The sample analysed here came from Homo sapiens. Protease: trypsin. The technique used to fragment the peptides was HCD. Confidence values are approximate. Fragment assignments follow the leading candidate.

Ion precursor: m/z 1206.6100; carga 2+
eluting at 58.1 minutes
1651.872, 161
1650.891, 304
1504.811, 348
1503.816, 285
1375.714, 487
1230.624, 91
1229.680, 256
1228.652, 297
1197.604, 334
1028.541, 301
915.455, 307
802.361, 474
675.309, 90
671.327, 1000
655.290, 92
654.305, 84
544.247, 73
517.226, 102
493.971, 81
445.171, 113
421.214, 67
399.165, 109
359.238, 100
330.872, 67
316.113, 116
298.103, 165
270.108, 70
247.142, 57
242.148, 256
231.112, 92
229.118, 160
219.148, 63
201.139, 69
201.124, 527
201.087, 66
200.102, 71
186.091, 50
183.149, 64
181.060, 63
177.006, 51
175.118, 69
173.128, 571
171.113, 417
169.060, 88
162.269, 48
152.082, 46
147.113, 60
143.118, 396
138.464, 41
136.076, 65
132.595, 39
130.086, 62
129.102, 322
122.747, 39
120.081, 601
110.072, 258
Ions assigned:
- y1, 175.118
- y6, 671.327
- y7, 802.361
- y8, 915.455
- y9, 1028.541
- y11, 1228.652
- y12, 1375.714
- y13, 1503.816
- y14, 1650.891
- b3, 316.113
- y6-NH3, 654.305
- b2-H2O, 169.060
- b3-H2O, 298.103
- b4-H2O, 445.171
- b5-H2O, 544.247
- p-NH3++, 1197.604
- internal VA-CO, 143.118
- internal VA, 171.113
- internal TV-CO, 173.128
- internal AQ, 200.102
- internal TV, 201.124
- internal FV-CO, 219.148
- internal FV, 247.142
- imm(F), 120.081
- y13 isotope, 1504.811
Putative peptide: EGEFVAQFKFTVLLMPNGPMR with an M+1 precursor [likely, 70%]; alternatively EGEFVAQ(+0.98)FKFTVLLMPNGPMR [unlikely, 20%]
The extra dalton could be deamidation or an isotope peak.
Precursor neutral mass: 2411.205 Da (M+1 peak)